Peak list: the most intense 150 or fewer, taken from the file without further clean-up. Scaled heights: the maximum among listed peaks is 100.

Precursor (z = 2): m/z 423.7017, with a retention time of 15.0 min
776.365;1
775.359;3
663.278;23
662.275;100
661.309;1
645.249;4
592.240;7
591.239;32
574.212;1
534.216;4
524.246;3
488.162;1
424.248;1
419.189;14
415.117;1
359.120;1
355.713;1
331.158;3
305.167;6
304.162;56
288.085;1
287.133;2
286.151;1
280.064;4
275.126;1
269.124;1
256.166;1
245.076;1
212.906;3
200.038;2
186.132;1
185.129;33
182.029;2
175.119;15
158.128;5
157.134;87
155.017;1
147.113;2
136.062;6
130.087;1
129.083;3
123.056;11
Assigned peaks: 175.119: y1 +R | 304.162: y2 +E | 419.189: y3 +D | 534.216: y4 +D | 591.239: y5 +G | 662.275: y6 +A | 775.359: y7 +L | 185.129: b2 +AL | 256.166: b3 +A | 286.151: y2-H2O | 287.133: y2-NH3 | 574.212: y5-NH3 | 645.249: y6-NH3 | 157.134: a2 | 245.076: internal DE | 288.085: internal GDD | 359.120: internal AGDD | 186.132: b2 M+1 | 305.167: y2 M+1 | 592.240: y5 M+1 | 663.278: y6 M+1 | 776.365: y7 M+1
Best hit: ALAGDDER
Confidence: high, 99%
Formula: C33H55N11O15; Calculated monoisotopic mass: 845.3879 Da; Precursor error: +1.1 ppm; Cleavages seen: 7 of 7; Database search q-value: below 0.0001; Source protein: 6-phosphogluconolactonase (pgl, Q578Q8); Position in protein: 204-211; Species: Brucella abortus; Neutral mass: 845.389 Da; Order taken from the database: none

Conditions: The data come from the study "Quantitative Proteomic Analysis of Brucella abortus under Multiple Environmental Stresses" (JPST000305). Source organism: Brucella abortus. Conditions of this sample: strain: 104-M; material: cells. Cleavage enzyme: trypsin. Spectra from Q Exactive.